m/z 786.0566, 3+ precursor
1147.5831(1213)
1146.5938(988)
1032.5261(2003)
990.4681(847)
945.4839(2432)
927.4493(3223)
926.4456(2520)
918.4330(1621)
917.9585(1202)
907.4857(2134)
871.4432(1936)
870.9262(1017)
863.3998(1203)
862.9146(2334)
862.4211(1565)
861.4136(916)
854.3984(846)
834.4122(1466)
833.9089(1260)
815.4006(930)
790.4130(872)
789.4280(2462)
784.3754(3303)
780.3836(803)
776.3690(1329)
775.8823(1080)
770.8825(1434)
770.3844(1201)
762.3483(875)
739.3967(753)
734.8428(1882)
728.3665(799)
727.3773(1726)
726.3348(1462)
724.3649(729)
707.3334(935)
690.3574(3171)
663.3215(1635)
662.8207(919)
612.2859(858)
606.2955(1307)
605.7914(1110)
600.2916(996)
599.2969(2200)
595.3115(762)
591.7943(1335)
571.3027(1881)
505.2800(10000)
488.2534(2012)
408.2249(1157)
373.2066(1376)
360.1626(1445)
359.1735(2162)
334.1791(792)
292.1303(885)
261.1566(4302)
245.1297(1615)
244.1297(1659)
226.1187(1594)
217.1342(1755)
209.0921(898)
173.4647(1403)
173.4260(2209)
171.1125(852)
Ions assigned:
y4 505.2800
y2 261.1566
b14++ 784.3754
b7-H2O 927.4493
y6 690.3574
b17++ 926.4456
y7 789.4280
b5 599.2969
internal-PFN 359.1735
y4-NH3 488.2534
b13++ 734.8428
a5 571.3027
internal-PF-CO 217.1342
y2-NH3 244.1297
internal-PF 245.1297
internal-QP 226.1187
b16++ 862.4211
b15++ isotope 834.4122
b13-NH3++ 726.3348
b10++ isotope 606.2955
b15++ 833.9089
y3 408.2249
b10++ 605.7914
y16-NH3++ 870.9262
y11 1146.5938
y15++ 815.4006
b11++ 662.8207
internal-YQ 292.1303
b2 171.1125
parent-NH3+++ 780.3836
b3 334.1791
Ranking:
1. LGYQHKW(diox)AGHNSGVVGQPFNK - 85%
PTMs: dioxidation on W7 | Molecular formula: C106H154N32O30 | Mass error: -1.2 ppm | Intensity explained: 59% | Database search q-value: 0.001 | Source protein: Major outer membrane protein (HMPREF0397_1003, D5RCR8) | Location: 194-214 | Organism: Fusobacterium nucleatum | Neutral mass: 2355.148 Da | Order not shown by the fragments: L1-G2, Q4-H5, W7-H10, S12-G13, N20-K21

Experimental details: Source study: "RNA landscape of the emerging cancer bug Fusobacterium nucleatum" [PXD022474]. Species: Fusobacterium nucleatum subsp. nucleatum ATCC 23726. Experimental condition: strain: ATCC 23726. The protein sample was treated with trypsin for digestion. Instrument: Orbitrap Fusion, HCD.